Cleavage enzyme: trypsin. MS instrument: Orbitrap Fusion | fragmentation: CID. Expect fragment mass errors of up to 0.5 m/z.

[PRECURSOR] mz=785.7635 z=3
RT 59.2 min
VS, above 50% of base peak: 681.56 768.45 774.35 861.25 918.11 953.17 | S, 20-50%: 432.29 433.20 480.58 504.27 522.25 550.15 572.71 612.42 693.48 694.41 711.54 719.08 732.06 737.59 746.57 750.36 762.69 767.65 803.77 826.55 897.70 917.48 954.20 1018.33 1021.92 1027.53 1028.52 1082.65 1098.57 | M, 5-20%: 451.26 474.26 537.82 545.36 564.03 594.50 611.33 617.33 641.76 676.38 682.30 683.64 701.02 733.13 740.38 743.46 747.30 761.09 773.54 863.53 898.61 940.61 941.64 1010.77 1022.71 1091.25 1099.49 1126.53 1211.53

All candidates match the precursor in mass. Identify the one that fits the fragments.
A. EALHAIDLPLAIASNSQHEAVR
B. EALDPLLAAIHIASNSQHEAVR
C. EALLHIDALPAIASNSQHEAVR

EALHAIDLPLAIASNSQHEAVR, labeled A. A count of matched b and y ions gives 24 for A, 12 for B and 17 for C.

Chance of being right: 99%
Assignments: 432.29 -> b8++, 433.20 -> b4-H2O, 451.26 -> b4, 474.26 -> y4, 504.27 -> b5-H2O, 522.25 -> b5, 564.03 -> b11-H2O++, 572.71 -> b11++, 611.33 -> y5, 617.33 -> b6-H2O, 641.76 -> y12++, 681.56 -> y19+++, 719.08 -> y20+++, 747.30 -> y14++, 750.36 -> b7, 803.77 -> y15++, 826.55 -> y7, 861.25 -> y16++, 863.53 -> b8, 917.48 -> y17++, 940.61 -> y8, 953.17 -> y18++, 1021.92 -> y19++, 1027.53 -> y9, 1028.52 -> y9 13C, 1091.25 -> b21++, 1098.57 -> y10, 1099.49 -> y10 13C, 1211.53 -> y11